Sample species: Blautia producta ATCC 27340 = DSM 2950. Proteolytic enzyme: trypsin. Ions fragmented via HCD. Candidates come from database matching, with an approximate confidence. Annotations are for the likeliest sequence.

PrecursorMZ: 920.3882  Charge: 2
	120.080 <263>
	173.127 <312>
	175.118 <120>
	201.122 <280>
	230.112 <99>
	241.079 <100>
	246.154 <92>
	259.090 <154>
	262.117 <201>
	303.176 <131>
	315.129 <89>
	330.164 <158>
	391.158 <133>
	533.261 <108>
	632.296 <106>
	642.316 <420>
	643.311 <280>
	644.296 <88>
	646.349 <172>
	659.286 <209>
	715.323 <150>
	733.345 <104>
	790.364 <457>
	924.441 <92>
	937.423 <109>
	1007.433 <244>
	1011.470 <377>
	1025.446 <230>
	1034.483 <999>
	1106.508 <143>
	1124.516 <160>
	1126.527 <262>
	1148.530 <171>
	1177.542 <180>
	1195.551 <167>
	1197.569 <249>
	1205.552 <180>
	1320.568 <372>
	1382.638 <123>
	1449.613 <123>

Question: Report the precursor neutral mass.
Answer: Take the m/z, subtract 1.00728, multiply what remains by 2, and you get 1838.762 Da.

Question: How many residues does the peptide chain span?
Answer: The peptide has 16 residues.

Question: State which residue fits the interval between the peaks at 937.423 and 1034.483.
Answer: The spacing comes out at 97.060. That corresponds to proline (P), residue mass 97.053.

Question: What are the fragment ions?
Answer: 120.080: immonium F; 175.118: y1; 230.112: internal TQ; 241.079: internal EE-18; 246.154: y2; 259.090: internal EE; 262.117: b2; 391.158: b3; 632.296: y5; 715.323: y6-18; 733.345: y6; 790.364: y7; 937.423: y8; 1034.483: y9; 1148.530: y10; 1205.552: y11; 1320.568: y12; 1449.613: y13

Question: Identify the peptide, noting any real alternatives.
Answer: FNEEN(+0.98)GNPFGTQEEAR, 99%

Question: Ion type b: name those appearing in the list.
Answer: b2 and b3.

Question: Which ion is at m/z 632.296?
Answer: m/z 632.296 represents y5, namely the last 5 residues (QEEAR), charge 1+.

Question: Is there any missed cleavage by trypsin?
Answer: No site was missed.

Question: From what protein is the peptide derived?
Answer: Transcriptional regulator (GXM18_19640, A0ABX6JGN4), residues 59 to 74.